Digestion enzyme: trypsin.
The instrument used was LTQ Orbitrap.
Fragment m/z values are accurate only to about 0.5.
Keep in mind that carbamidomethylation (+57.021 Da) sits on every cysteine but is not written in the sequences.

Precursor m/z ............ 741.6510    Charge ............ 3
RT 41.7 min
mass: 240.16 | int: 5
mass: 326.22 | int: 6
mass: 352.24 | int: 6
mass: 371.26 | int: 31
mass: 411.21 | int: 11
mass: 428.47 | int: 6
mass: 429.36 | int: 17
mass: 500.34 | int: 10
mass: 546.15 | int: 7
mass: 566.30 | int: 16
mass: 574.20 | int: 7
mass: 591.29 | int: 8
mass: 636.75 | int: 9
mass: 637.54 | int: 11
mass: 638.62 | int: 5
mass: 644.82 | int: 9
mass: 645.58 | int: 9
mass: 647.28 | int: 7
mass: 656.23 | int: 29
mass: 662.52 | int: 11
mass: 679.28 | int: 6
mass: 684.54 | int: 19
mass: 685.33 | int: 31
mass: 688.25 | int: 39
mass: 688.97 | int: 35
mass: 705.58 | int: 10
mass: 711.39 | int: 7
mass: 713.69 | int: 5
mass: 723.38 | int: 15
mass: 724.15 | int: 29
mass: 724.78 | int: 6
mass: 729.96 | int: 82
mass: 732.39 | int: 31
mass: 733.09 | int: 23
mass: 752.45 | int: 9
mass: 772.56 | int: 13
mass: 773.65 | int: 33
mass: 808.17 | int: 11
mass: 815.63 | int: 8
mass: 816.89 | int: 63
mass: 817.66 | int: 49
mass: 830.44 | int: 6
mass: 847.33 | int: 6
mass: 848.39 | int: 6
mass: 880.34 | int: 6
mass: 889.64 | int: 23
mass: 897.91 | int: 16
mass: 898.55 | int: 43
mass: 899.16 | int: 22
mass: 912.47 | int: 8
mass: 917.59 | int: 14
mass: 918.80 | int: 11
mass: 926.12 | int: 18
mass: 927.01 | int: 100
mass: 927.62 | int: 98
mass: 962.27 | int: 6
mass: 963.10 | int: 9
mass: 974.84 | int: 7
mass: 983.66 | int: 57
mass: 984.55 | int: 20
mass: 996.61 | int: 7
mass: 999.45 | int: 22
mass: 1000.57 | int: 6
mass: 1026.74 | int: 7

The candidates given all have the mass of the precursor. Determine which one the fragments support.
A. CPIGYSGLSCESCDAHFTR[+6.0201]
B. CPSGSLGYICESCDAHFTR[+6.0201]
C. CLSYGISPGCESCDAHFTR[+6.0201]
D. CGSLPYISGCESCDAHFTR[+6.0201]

A (CPIGYSGLSCESCDAHFTR[+6.0201]).

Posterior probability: 0.99
What each peak is:
y16^2	927.01
y14^2	816.89
y17^2	983.66
y15^2	898.55
y11^2	688.25
y13^2	773.65
b3	371.26
b12^2 or y17^3	656.23
y8	999.45
y3	429.36
b16^2	897.91
y4	566.30
y5	637.54
y3-H2O or b4-NH3	411.21
y8^2	500.34
y10^2	644.82
y6	752.45
y7	912.47
b5	591.29
b12-H2O^2	647.28
b8-H2O	830.44
b8	848.39
y11-H2O^2	679.28
y8 13C	1000.57
y5 13C	638.62
b2-H2O	240.16